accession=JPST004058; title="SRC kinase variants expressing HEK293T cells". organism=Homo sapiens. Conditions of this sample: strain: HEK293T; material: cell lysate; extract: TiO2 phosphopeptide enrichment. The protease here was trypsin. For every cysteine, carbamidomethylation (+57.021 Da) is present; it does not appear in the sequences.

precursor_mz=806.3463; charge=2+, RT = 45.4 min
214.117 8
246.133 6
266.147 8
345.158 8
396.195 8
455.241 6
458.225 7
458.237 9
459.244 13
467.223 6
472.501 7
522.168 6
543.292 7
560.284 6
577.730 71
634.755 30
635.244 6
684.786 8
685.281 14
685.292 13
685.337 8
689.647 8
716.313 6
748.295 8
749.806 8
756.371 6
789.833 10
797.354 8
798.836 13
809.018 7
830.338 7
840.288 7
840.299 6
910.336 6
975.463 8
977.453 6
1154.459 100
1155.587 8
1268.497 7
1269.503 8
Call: LMVNPFAY[Phospho]EEYR
Conf.: 80%
Lower-ranked matches: LMVNPFAYEEY[Phospho]R (10%)
Localization is not certain.
Organism: Homo sapiens
Observed mass: 1610.678 Da
Annotation, assuming the first:
int VN 214.12
int MVN 345.16
b4 458.24
y3 467.22
y8++ 577.73
y9++ 634.76
b6-NH3 685.34
y11++ 749.81
b7-NH3 756.37
precursor-H2O++ 797.35
y6 910.34
y8 1154.46
y9 1268.50
y9 M+1 1269.50